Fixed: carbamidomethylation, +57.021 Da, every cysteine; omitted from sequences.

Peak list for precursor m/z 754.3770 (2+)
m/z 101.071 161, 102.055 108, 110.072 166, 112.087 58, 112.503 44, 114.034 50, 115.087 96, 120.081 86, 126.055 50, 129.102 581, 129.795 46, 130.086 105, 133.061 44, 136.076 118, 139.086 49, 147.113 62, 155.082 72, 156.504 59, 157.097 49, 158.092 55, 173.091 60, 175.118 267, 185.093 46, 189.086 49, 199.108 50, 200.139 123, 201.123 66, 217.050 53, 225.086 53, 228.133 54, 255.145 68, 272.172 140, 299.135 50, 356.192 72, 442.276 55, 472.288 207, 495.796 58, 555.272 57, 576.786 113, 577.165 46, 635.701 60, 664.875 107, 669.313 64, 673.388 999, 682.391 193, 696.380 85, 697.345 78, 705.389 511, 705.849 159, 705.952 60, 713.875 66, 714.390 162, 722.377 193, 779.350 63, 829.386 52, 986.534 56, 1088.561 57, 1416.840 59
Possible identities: no peptide assigned

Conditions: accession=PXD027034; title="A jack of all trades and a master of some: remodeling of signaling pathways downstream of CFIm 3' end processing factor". The biological source of the sample is Homo sapiens. Sample conditions: material: cultured cells (cell line). These spectra were measured on Q Exactive HF.